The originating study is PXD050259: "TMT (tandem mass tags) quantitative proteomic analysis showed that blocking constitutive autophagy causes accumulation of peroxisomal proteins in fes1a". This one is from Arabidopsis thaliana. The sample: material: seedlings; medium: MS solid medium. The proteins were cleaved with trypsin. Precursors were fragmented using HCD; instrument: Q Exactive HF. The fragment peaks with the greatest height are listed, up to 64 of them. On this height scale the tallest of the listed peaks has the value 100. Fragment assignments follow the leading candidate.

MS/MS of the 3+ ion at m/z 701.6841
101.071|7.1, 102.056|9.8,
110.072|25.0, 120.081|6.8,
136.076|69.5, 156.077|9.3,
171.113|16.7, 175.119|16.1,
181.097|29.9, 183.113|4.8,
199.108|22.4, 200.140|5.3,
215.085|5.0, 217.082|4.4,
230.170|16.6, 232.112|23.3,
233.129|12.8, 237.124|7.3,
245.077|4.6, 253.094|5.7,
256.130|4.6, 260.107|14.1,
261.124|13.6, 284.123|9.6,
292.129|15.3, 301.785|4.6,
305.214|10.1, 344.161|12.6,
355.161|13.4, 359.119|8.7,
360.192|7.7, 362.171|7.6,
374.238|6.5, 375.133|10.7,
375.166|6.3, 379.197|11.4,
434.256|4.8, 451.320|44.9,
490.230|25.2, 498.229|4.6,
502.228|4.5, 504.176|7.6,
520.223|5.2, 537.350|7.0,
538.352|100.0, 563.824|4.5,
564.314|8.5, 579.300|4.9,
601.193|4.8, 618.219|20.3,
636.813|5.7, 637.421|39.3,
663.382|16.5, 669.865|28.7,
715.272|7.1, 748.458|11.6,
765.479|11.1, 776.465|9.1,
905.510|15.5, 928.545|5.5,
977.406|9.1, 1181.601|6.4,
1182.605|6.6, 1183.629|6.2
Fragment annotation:
- y1, 451.320
- y2, 538.352
- y3, 637.421
- y4, 765.479
- y5, 928.545
- y7^2, 563.824
- b2, 260.107
- b3, 375.133
- b4, 504.176
- b5, 618.219
- b6, 715.272
- b8, 977.406
- y4-NH3, 748.458
- y4-H2O^2, 374.238
- b5-NH3, 601.193
- a2, 232.112
- internal PT-CO, 171.113
- internal PT-H2O, 181.097
- internal PT, 199.108
- internal DE-CO, 217.082
- internal PY-CO, 233.129
- internal DE, 245.077
- internal PY, 261.124
- internal YQ, 292.129
- internal PTY-H2O, 344.161
- internal DEN, 359.119
- internal PYV, 360.192
- internal PTY, 362.171
- internal NPY, 375.166
- internal PTYQ, 490.230
- immonium Q, 101.071
- immonium E, 102.056
- immonium Y, 136.076
- tag ion, 305.214
Likeliest peptide: C[Carbamidomethyl]VDENPYVPTYQVSK[TMTpro]
Confidence: 99%
Mods: carbamidomethylation on C1 and a TMTpro tag on K15
Theoretical neutral mass: 2102.0315 Da
Precursor mass error: -0.5 ppm
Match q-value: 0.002